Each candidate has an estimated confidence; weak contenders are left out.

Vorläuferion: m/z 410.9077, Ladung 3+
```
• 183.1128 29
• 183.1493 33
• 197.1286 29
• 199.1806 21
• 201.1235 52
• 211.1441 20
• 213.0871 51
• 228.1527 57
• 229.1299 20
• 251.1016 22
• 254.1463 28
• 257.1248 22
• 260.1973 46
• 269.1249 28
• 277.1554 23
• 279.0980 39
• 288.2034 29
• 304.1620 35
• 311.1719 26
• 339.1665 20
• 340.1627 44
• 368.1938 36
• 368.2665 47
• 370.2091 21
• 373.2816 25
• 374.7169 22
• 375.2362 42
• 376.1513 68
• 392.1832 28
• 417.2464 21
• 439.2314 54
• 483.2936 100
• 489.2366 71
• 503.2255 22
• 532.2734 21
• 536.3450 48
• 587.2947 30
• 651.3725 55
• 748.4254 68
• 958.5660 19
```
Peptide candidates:
1. SGKPLPDYLIK [confident]
Modified residues: none
Elemental formula: C58H95N13O16
Calculated monoisotopic mass: 1229.7020 Da
Error: -0.6 ppm
Backbone bonds with an ion: 7 of 10
Observed mass: 1229.701 Da
Order not shown by the fragments: S1-K3, I10-K11
Fragment matches: 260.1973 y2 | 370.2091 b4 | 373.2816 y3 | 374.7169 y6(2+) | 376.1513 internal PDY | 392.1832 internal DYL | 483.2936 b5 | 489.2366 internal LPDY | 536.3450 y4 | 651.3725 y5 | 748.4254 y6 | 958.5660 y8

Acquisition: The sample comes from Saccharomyces cerevisiae. Protein cleavage by trypsin. These spectra were measured on Orbitrap Fusion Lumos. Fragment peaks have been charge-reduced to 1+ wherever their charge could be determined.